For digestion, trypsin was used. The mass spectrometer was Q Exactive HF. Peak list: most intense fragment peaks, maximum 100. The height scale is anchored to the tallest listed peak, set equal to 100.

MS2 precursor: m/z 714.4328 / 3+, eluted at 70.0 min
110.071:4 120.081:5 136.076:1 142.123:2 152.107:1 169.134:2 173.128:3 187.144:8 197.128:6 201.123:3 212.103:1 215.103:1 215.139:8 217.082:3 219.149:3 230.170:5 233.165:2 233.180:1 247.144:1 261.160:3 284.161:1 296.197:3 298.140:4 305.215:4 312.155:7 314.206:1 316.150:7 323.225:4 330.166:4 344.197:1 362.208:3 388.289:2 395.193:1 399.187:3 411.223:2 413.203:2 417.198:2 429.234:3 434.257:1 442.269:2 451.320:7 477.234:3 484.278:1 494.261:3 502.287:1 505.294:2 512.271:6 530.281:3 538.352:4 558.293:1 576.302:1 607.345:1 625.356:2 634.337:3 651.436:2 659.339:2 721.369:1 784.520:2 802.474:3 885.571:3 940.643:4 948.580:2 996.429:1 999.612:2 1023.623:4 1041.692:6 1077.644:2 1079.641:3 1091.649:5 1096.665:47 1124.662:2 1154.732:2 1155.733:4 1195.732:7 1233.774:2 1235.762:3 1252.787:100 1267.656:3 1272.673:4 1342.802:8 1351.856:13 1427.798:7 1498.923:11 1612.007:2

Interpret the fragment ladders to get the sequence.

Converting the precursor at m/z 714.4328 (3+) to neutral mass gives 2140.277 Da.

Start at 19.018 (water plus a proton) and follow the y series from the C-terminus:
y1 451.320: +432.302 = K(+304.21)
y3 940.643: +489.323 = a gap that fits G + K(+304.21) (order open)
y4 1041.692: +101.049 = T
y5 1155.733: +114.041 = N
y6 1252.787: +97.054 = P
y7 1351.856: +99.069 = V
y8 1498.923: +147.067 = F
y9 1612.007: +113.084 = L/I
The last y ion falls 529.28 short of MH+, which corresponds to residues not identified by this step

b ions read from the N-terminal end; the starting point is a proton (1.007):
b2 215.139: +214.132 = a gap that fits L/I + T (order open)
b3 314.206: +99.067 = V
b4 429.234: +115.028 = D
b5 530.281: +101.047 = T

Together the steps give <214.132>VDTLFVPNT<489.323>K(tmtpro), with each open stretch written as its mass. Leu and Ile weigh the same, so both are written L.

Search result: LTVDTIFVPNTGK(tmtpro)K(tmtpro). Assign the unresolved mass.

214.132: LT, 214.132 by calculation
489.323: GK(tmtpro), 489.324 by calculation
The whole peptide comes to 2140.275 Da, against 2140.277 measured.

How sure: secure, 99%
Annotation: 1252.787 (y6), 1351.856 (y7), 1498.923 (y8), 215.139 (b2), 187.144 (a2), 316.150 (TVD internal), 451.320 (y1), 312.155 (DTI-H2O internal), 1041.692 (y4), 512.271 (b5-H2O), 197.128 (b2-H2O), 120.081 (immonium F), 940.643 (y3), 298.140 (TVD-H2O internal), 330.166 (DTI internal), 305.215 (cleaved tag), 1155.733 (y5), 1235.762 (y6-NH3), 201.123 (TV internal), 429.234 (b4), 530.281 (b5), 217.082 (DT internal), 296.197 (b3-H2O), 802.474 (PNTGK(tmtpro) internal), 219.149 (FV-CO internal), 477.234 (DTIF internal), 173.128 (TV-CO internal), 261.160 (IF internal), 362.208 (TIF internal), 417.198 (TVDT internal), 411.223 (b4-H2O), 625.356 (b6-H2O), 1612.007 (y9), 233.165 (IF-CO internal), 247.144 (FV internal), 344.197 (FVP internal), 212.103 (PN internal), 502.287 (a5), 215.103 (VD internal), 314.206 (b3)